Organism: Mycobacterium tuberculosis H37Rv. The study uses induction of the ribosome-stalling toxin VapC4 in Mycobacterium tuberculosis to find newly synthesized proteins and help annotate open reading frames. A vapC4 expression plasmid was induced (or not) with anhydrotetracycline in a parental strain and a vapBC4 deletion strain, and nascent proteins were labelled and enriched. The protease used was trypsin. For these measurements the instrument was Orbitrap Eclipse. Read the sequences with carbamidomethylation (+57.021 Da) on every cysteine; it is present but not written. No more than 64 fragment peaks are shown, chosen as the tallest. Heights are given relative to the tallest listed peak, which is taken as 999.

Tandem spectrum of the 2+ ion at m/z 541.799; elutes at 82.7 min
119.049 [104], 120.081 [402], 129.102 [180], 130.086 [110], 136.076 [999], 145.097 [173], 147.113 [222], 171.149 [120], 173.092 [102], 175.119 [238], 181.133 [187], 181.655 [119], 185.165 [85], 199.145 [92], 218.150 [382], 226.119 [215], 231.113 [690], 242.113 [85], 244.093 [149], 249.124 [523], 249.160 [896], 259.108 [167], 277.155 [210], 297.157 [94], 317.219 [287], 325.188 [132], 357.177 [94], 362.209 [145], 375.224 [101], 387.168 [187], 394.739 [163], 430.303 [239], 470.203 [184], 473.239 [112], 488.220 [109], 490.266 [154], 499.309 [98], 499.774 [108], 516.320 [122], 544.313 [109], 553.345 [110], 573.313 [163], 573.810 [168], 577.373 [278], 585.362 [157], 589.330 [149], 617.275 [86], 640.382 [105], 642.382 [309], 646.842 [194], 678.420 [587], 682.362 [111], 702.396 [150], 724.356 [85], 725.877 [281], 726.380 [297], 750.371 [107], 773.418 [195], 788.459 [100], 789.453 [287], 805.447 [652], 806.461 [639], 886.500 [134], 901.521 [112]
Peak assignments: y1 +K = 147.113 | y2 +A = 218.150 | y3 +V = 317.219 | y4 +L = 430.303 | y5 +F = 577.373 | y6 +T = 678.420 | y1-H2O = 129.102 | y1-NH3 = 130.086 | y7-NH3 = 789.453 | y7-H2O²⁺ = 394.739 | b2-H2O = 259.108 | b3-H2O = 387.168 | b4-H2O = 488.220 | a2 = 249.124 | int TFL = 362.209 | int QTFL = 490.266 | imm(F) = 120.081
Candidate: EFQTFLVAK
Confidence in the match: almost certain, 99%
Next best: -
Modifications: none
Intensity explained: 31%
Protein: Uncharacterized protein Rv0025 (Rv0025, P9WMA1)
Position in protein: 78-86
Protein's organism: Mycobacterium tuberculosis
Precursor neutral mass: 1081.583 Da